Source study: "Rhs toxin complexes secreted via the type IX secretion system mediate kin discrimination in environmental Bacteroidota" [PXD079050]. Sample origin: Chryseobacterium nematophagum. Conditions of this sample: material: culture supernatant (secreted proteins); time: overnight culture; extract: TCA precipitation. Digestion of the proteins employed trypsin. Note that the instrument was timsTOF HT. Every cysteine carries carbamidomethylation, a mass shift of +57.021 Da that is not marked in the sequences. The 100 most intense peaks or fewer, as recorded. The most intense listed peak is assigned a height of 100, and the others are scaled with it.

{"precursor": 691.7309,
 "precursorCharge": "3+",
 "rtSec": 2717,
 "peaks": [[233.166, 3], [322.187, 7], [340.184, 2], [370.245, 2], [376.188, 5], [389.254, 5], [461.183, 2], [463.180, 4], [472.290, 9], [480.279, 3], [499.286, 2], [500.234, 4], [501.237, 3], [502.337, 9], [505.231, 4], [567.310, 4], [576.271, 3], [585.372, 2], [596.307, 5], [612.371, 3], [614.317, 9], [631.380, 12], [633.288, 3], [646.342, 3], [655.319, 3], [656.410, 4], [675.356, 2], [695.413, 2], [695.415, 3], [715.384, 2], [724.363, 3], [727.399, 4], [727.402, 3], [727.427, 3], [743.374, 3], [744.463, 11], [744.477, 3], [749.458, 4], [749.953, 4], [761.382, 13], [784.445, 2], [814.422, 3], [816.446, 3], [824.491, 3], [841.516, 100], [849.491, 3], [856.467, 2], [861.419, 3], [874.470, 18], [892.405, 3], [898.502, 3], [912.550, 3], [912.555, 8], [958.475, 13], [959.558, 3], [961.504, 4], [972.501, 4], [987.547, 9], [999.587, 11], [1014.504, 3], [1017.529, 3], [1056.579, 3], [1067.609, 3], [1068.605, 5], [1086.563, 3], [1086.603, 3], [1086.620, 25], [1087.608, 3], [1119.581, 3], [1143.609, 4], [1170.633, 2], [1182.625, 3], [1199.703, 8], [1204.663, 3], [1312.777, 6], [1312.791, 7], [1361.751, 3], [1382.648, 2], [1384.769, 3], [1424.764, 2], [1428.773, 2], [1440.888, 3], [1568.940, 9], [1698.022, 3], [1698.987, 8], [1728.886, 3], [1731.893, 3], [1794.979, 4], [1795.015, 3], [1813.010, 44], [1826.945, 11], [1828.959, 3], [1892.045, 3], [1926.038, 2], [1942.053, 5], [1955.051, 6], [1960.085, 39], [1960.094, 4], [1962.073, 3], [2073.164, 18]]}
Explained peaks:
233.166	a2
370.245	internal-AGKL
376.188	b3
389.254	y3
463.180	internal-FDEA
502.337	y4
505.231	b4
576.271	b5
631.380	y5
633.288	b6
695.413	internal-PLEINK
727.427	y6-NH3
743.374	b7-H2O
744.463	y6
749.458	y14^2
761.382	b7
824.491	y7-NH3
841.516	y7
849.491	y16^2
856.467	b8-H2O
874.470	b8
898.502	y17-NH3^2
912.550	y8
959.558	a9
987.547	b9
999.587	y9
1056.579	b10-H2O
1068.605	y10-H2O
1086.620	y10
1143.609	b11-H2O
1199.703	y11
1312.777	y12
1424.764	b14-H2O
1440.888	y13
1568.940	y15
1794.979	y17-H2O
1813.010	y17
1942.053	y18-H2O
1960.085	y18
2073.164	precursor
Best candidate: IFDEAGKLISSAPLEINKK (99%)
Protein's organism: Chryseobacterium nematophagum
Observed mass: 2072.171 Da